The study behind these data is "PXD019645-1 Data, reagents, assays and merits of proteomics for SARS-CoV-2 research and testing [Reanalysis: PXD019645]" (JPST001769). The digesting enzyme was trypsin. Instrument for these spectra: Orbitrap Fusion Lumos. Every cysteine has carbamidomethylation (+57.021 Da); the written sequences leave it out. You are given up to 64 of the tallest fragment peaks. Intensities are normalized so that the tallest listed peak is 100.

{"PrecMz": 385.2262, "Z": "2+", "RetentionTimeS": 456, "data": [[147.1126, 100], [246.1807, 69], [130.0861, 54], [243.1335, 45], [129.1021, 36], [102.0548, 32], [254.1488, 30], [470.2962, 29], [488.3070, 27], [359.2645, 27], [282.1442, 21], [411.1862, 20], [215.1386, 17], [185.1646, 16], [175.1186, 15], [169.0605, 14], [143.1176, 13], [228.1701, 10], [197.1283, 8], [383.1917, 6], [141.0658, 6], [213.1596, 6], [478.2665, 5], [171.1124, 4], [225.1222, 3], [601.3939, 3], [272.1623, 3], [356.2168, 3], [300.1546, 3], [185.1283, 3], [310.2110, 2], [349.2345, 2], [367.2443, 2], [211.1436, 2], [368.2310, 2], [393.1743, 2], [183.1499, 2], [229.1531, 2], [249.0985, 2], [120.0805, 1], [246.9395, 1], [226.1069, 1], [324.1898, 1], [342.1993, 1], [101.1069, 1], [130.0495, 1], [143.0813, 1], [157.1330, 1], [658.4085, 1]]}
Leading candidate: [Gln->pyro-Glu]-QIGELVK
Match confidence: 0.60
Alternative assignments: [Gln->pyro-Glu]-QIEGLVK (0.10)
Two adjacent residues could be the other way round.
Neutral mass: 768.438 Da
Explained peaks, taking the likeliest candidate:
  147.11 y1
  246.18 y2
  359.26 y3
  488.31 y4
  658.41 y6
  225.12 b2
  282.14 b3
  411.19 b4
  129.10 y1-H2O
  130.09 y1-NH3
  228.17 y2-H2O
  229.15 y2-NH3
  470.30 y4-H2O
  393.17 b4-H2O
  197.13 a2
  254.15 a3
  383.19 a4
  143.12 int(IG-CO)
  171.11 int(IG)
  185.16 int(LV-CO)
  213.16 int(LV)
  215.14 int(EL-CO)
  243.13 int(EL)
  300.15 int(IGE)
  324.19 int(ELV-H2O)
  342.20 int(ELV)
  101.11 imm(K)
  102.05 imm(E)